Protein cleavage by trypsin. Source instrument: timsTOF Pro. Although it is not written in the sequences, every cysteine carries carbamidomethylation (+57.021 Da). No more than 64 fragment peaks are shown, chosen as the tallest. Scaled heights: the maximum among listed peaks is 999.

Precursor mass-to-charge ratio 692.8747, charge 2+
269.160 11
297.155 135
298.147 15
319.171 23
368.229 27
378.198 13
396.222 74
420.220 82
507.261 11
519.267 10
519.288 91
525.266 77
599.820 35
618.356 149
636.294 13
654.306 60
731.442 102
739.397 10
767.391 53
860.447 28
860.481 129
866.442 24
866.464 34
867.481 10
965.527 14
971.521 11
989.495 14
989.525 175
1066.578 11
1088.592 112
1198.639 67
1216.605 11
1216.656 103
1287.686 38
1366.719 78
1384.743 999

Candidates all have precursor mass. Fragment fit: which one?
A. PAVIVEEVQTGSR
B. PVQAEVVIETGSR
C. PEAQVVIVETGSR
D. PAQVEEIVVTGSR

The answer is D.

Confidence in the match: 0.99
Annotation:
m/z 319.171: y3
m/z 420.220: y4
m/z 519.288: y5
m/z 618.356: y6
m/z 731.442: y7
m/z 860.481: y8
m/z 989.525: y9
m/z 1088.592: y10
m/z 1216.656: y11
m/z 1287.686: y12
m/z 297.155: b3
m/z 396.222: b4
m/z 525.266: b5
m/z 654.306: b6
m/z 767.391: b7
m/z 866.464: b8
m/z 965.527: b9
m/z 1066.578: b10
m/z 971.521: y9-H2O
m/z 1198.639: y11-H2O
m/z 599.820: y11-H2O++
m/z 507.261: b5-H2O
m/z 636.294: b6-H2O
m/z 269.160: a3
m/z 368.229: a4
m/z 739.397: a7
m/z 1384.743: p